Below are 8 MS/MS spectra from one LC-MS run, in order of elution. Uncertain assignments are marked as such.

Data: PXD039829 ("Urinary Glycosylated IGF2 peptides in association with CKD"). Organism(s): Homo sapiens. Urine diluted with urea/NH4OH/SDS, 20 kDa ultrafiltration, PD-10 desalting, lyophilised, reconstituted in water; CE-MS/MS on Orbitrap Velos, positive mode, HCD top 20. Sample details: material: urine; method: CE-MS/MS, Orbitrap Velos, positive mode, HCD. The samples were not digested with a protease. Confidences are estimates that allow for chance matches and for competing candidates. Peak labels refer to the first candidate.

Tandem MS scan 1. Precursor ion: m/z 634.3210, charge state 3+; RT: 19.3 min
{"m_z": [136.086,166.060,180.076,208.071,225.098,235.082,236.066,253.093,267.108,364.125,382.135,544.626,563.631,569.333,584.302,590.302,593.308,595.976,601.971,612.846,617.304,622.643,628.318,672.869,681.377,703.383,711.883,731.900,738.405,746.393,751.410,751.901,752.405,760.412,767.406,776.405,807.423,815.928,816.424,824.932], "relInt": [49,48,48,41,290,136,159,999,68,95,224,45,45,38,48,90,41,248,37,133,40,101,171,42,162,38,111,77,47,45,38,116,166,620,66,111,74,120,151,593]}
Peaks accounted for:
mz,ion
569.33,y_10++
612.85,y_11++
681.38,y_12++
731.90,y_13++
760.41,y_14++
824.93,y_15++
595.98,y_16+++
253.09,b_2
382.14,b_3
672.87,y_12-NH3++
751.41,y_14-H2O++
751.90,y_14-NH3++
815.93,y_15-H2O++
816.42,y_15-NH3++
235.08,b_2-H2O
364.13,b_3-H2O
225.10,a_2
628.32,precursor-H2O+++
267.11,internal-HE
752.41,y_14-NH3++ iso1
Call: DHEGTHSTKRGHAKSRP (strong, 90%)
Intensity explained: 78% | Stretches of unproven order: T8-P17

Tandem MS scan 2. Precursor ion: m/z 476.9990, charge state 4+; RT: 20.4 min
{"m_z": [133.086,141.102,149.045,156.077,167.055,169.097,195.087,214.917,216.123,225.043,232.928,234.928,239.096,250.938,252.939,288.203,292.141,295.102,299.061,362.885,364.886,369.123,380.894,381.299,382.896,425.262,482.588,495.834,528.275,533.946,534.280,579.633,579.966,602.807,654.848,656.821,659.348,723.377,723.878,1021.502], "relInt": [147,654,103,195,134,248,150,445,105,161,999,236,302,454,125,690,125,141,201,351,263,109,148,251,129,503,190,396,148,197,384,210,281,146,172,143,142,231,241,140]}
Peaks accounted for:
mz,ion
156.08,y_1
425.26,y_3
534.28,y_8++
602.81,y_9++
659.35,y_10++
723.38,y_11++
482.59,y_11+++
528.28,y_12+++
579.63,y_14+++
169.10,b_2
141.10,a_2
292.14,internal-PGH
579.97,y_14+++ iso1
723.88,y_11++ iso1
Call: APPGHQLHRAHYDLRH (very strong, 99%)
Intensity explained: 36% | Stretches of unproven order: A1-P2, P3-G4, R9-D13, L14-R15

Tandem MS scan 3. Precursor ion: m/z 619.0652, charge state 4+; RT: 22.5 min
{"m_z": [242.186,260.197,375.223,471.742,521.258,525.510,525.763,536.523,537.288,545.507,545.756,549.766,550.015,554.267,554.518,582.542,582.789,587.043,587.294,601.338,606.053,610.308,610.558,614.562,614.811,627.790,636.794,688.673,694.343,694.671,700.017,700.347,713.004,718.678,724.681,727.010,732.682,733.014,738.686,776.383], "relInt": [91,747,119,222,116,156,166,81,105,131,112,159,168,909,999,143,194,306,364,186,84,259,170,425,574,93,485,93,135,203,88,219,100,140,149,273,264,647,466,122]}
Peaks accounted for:
mz,ion
260.20,y_2
375.22,y_3
601.34,y_10++
636.79,b_10++
700.35,b_17+++
738.69,b_18+++
776.38,b_19+++
242.19,y_2-H2O
627.79,b_10-H2O++
614.56,precursor-H2O++++
614.81,precursor-NH3++++
Call: EEKARREEEDAKRRAEDDLK (weak, 60%)

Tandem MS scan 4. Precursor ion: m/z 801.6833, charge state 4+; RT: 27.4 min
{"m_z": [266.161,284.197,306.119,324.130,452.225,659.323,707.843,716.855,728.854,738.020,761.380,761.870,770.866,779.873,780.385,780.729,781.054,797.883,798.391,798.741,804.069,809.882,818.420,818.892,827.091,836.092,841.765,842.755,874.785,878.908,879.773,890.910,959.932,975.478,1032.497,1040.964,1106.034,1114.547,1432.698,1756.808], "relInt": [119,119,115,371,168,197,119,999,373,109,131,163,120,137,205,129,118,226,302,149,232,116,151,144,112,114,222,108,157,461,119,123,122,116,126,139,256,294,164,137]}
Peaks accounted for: -
Call: no reliable match

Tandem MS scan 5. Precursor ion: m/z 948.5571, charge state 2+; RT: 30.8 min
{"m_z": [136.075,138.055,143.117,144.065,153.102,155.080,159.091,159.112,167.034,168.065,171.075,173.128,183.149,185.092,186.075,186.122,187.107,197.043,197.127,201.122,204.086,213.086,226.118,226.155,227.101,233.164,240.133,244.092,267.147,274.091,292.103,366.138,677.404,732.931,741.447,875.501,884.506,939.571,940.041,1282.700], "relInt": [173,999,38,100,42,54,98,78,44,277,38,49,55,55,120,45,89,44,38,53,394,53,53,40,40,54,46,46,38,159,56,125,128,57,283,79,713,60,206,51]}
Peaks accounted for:
mz,ion
741.45,y_13++
187.11,b_2
1282.70,b_12
875.50,b_16++
732.93,y_13-NH3++
159.11,a_2
940.04,precursor-NH3++
Call: SVIDQSRVLNLGPITRK (strong, 90%)
Intensity explained: 16% | Stretches of unproven order: S1-V2, I3-D4, Q5-G12, P13-R16

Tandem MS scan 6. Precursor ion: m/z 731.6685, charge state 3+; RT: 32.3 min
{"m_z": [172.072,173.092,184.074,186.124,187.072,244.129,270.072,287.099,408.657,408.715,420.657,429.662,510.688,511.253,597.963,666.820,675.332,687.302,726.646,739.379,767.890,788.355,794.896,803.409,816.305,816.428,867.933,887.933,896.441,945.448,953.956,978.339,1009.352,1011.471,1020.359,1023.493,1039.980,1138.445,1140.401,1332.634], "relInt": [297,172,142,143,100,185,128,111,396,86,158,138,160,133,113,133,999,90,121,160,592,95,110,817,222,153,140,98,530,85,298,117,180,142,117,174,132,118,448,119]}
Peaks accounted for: -
Call: unidentified

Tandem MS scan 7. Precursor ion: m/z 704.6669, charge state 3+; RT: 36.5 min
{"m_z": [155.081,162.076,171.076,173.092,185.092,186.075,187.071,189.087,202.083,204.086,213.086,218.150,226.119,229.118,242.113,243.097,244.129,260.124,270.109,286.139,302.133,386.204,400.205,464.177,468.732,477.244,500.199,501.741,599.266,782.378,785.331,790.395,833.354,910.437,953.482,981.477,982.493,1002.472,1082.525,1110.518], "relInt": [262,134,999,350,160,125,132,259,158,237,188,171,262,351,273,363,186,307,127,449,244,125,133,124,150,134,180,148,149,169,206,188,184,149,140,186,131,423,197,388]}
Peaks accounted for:
mz,ion
218.15,y_2
790.40,y_8
1002.47,y_10
501.74,y_10++
782.38,b_6
910.44,b_7
981.48,b_8
1110.52,b_9
386.20,y_4-H2O
953.48,a_8
1082.53,a_9
270.11,internal-PDG
286.14,internal-VAD
500.20,internal-PDGTE
599.27,internal-PDGTEV
Call: (-17.03)-QKQREEQAEPDGTEVADKA (strong, 90%)
Intensity explained: 35% | Stretches of unproven order: Q1-E6, P10-D11, G12-D17, K18-A19

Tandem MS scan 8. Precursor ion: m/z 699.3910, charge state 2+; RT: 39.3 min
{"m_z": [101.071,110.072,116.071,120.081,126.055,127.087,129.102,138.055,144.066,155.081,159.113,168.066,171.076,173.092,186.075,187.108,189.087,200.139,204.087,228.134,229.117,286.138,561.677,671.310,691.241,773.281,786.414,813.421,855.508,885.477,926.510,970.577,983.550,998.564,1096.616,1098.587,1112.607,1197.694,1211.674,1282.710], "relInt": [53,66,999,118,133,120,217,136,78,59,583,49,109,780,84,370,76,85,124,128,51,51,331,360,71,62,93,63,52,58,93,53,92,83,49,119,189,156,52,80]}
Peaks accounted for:
mz,ion
116.07,y_1
173.09,y_2
855.51,y_8
1098.59,y_10
1211.67,y_11
187.11,b_2
786.41,b_7
885.48,b_8
998.56,b_9
1112.61,b_10
1282.71,b_12
155.08,y_2-H2O
159.11,a_2
200.14,internal-LN-CO
228.13,internal-LN
229.12,internal-ID
101.07,immonium Q
Call: SVIDQSRVLNLGP (very strong, 99%)
Intensity explained: 59% | Stretches of unproven order: S1-V2, D4-Q5, S6-R7